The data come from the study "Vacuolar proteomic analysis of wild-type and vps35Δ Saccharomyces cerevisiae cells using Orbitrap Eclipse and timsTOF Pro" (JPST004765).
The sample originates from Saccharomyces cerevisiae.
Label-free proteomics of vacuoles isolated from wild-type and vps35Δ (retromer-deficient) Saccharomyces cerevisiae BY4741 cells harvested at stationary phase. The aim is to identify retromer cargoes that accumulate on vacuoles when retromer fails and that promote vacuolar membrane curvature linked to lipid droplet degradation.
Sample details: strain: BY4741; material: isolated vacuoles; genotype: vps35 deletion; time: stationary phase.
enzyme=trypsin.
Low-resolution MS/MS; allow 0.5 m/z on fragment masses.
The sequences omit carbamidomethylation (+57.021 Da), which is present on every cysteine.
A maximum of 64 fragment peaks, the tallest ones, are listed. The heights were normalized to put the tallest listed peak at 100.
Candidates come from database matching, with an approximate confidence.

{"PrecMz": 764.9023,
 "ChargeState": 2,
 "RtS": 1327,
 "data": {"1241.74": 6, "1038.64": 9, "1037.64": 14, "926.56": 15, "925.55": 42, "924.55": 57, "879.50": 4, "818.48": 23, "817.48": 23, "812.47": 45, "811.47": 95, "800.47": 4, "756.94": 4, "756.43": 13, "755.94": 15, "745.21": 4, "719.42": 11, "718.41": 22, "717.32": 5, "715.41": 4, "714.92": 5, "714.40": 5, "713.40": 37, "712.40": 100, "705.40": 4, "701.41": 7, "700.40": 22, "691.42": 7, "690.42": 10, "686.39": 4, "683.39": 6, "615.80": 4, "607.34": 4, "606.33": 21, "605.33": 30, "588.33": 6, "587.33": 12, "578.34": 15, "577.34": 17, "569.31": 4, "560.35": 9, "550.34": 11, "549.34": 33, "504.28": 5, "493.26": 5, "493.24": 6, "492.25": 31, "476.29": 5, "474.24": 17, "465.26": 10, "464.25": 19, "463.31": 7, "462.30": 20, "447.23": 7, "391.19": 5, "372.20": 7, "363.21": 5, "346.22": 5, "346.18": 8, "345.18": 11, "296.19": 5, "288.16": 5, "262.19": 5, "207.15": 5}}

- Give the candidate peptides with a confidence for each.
  TGEGFLLVYSVTSR
Estimated confidence: 99%
Not ruled out: none found

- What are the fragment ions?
  262.19 [y2] | 288.16 [b3] | 345.18 [b4] | 363.21 [y3] | 462.30 [y4] | 463.31 [y4 13C] | 464.25 [a5] | 474.24 [b5-H2O] | 492.25 [b5] | 493.24 [b5 13C] | 549.34 [y5] | 550.34 [y5 13C] | 577.34 [a6] | 587.33 [b6-H2O] | 605.33 [b6] | 690.42 [a7] | 700.40 [b7-H2O] | 712.40 [y6] | 713.40 [y6 13C] | 718.41 [b7] | 719.42 [b7 13C] | 755.94 [precursor-H2O²⁺] | 800.47 [b8-NH3] | 811.47 [y7] | 812.47 [y7 13C] | 817.48 [b8] | 924.55 [y8] | 925.55 [y8 13C] | 1037.64 [y9] | 1038.64 [y9 13C] | 1241.74 [y11]

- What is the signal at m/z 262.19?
  The annotation at m/z 262.19 is y2, which stands for the last 2 residues (SR), charge 1+.